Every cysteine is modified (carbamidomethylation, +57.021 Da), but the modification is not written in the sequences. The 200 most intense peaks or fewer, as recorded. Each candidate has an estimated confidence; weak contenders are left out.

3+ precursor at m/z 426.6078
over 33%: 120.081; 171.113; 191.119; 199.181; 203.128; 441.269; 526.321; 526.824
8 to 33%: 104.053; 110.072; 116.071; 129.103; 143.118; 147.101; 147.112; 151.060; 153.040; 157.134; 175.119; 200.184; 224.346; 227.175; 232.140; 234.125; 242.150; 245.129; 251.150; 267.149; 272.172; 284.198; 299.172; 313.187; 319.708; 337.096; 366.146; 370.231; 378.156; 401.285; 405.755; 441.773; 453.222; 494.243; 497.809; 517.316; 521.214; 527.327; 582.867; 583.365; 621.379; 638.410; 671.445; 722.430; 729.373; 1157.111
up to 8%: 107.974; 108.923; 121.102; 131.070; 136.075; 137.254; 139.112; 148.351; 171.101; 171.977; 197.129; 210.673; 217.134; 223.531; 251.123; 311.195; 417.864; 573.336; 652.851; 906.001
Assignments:
175.119	y1 +R
272.172	y2 +P
638.410	y5 +PLR
319.708	y5^2
370.231	y6^2 +T
405.755	y7^2 +A
441.269	y8^2 +A
497.809	y9^2 +L
526.321	y10^2 +G
582.867	y11^2 +L
227.175	b2 +LL
284.198	b3 +G
621.379	y5-NH3
311.195	y5-NH3^2
722.430	y6-NH3
517.316	y10-H2O^2
199.181	a2
242.150	internal-GLA
313.187	internal-GLAA
200.184	a2+i
441.773	y8^2+i
526.824	y10^2+i
527.327	y10^2+2i
583.365	y11^2+i
Proposed sequence: LLGLAATPLRPR, 0.99
Modifications: none
Calculated monoisotopic mass: 1276.7979 Da
Mass error: +2.8 ppm
Explained intensity: 42%
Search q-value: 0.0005
From protein: C2 domain-containing protein (CHLRE_06g254850v5, A0A2K3DM86)
Location: 598-609
Organism: Chlamydomonas reinhardtii
Neutral mass: 1276.802 Da

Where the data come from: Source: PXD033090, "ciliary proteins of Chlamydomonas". The biological material was derived from Chlamydomonas reinhardtii. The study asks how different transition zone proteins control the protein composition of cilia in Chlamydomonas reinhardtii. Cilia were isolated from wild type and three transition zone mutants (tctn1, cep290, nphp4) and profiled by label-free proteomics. Sample details: strain: 21gr (CC-1690, mt+); genotype: wild type; material: cilia. Digest: trypsin. Fragmentation: HCD; instrument: Q Exactive HF.